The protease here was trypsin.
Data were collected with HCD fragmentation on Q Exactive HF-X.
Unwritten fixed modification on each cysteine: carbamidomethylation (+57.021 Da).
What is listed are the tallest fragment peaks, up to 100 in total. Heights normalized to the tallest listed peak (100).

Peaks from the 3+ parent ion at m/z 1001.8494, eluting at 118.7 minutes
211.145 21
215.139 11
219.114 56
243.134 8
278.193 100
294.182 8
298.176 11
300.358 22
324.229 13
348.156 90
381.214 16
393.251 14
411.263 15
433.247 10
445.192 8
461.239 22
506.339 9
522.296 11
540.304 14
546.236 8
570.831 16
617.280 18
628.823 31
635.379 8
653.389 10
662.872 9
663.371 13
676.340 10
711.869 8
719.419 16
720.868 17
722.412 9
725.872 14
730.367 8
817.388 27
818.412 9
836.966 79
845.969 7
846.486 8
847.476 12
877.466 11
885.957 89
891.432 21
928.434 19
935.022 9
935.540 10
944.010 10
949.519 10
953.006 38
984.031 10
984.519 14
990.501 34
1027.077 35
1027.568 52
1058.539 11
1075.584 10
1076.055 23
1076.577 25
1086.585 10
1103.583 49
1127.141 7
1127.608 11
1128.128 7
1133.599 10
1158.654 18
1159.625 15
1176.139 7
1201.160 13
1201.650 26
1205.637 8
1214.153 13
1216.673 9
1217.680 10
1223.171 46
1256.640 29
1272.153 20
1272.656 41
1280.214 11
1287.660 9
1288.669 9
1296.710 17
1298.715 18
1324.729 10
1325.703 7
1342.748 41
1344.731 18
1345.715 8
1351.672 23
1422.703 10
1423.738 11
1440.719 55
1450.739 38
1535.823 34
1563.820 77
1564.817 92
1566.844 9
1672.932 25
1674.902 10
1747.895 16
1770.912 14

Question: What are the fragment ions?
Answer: 211.145: internal LP | 215.139: internal TL | 219.114: b2 | 243.134: internal EL | 278.193: y2 | 298.176: internal LPS | 348.156: b3 | 433.247: a4 | 445.192: y3 | 461.239: b4 | 546.236: y4 | 617.280: y5 | 628.823: y11++ | 676.340: b11++ | 711.869: y13-H2O++ | 719.419: y7-H3PO4 | 720.868: y13++ | 725.872: b12++ | 730.367: y6 | 817.388: y7 | 847.476: y8-H3PO4 | 928.434: y8-NH3 | 1058.539: y9 | 1075.584: b9-H2O | 1076.577: y19-H2O++ | 1158.654: y11-H3PO4 | 1223.171: y22-H3PO4++ | 1256.640: y11 | 1272.153: y22++ | 1272.656: y22++ isotope | 1342.748: y13-H3PO4 | 1351.672: b11 | 1422.703: y13-H2O | 1440.719: y13 | 1450.739: b12 | 1535.823: a13 | 1563.820: b13 | 1564.817: b13 isotope | 1747.895: b15

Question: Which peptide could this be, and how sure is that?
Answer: FAELPEFR[Label:13C(6)]PEEVLPSPTLQSLATS[Phospho]PR[Label:13C(6)]
Est. probability: 98%